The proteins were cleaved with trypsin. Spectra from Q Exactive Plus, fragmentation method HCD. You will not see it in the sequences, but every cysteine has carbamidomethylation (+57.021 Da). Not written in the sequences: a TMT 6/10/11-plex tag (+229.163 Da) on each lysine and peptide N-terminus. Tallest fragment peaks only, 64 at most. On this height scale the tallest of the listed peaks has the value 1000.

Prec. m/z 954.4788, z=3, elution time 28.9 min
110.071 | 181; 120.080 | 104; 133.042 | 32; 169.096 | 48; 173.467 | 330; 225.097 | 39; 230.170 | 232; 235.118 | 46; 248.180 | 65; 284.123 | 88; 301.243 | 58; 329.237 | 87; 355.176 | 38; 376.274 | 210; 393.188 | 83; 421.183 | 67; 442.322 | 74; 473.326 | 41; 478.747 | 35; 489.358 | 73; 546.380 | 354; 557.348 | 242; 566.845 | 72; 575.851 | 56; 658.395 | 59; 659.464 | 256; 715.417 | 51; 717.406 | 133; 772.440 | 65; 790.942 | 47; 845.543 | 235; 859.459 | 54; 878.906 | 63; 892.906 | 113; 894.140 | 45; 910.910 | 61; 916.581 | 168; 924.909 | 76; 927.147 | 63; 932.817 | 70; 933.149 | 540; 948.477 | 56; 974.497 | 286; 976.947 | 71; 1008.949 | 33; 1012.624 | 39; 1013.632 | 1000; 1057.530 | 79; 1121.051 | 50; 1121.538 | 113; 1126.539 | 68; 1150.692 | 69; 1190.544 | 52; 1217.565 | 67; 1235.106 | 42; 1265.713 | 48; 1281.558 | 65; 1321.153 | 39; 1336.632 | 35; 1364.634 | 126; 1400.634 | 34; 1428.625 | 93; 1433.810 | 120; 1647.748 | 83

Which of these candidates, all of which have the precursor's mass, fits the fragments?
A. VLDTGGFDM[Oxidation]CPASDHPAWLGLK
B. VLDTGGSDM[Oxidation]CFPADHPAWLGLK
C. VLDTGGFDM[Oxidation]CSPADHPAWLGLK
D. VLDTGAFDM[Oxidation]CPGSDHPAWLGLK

Answer: B
Matches among the b and y ions: 18 for A, 25 for B, 21 for C and 17 for D.

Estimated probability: 99%
Matched peaks: 110.071 -> imm H | 120.080 -> imm F | 133.042 -> imm C(cam) | 169.096 -> int(PA) | 230.170 -> intact tag | 235.118 -> int(HP) | 284.123 -> int(PAD) | 301.243 -> a1 | 329.237 -> b1 | 355.176 -> int(PAW) | 376.274 -> y1 | 421.183 -> int(PADH) | 442.322 -> b2 | 489.358 -> y2 | 546.380 -> y3 | 557.348 -> b3 | 575.851 -> y8^2 | 658.395 -> b4 | 659.464 -> y4 | 715.417 -> b5 | 717.406 -> y11^2 | 772.440 -> b6 | 790.942 -> y12^2 | 845.543 -> y5 | 916.581 -> y6 | 924.909 -> b15^2 | 933.149 -> p-CH4SO^3 | 948.477 -> p-H2O^3 | 974.497 -> b8 | 1008.949 -> b17^2 | 1013.632 -> y7 | 1057.530 -> b9-CH4SO | 1121.538 -> b9 | 1150.692 -> y8 | 1217.565 -> b10-CH4SO | 1265.713 -> y9 | 1281.558 -> b10 | 1364.634 -> b11-CH4SO | 1400.634 -> a11 | 1428.625 -> b11 | 1433.810 -> y11 | 1647.748 -> b14-CH4SO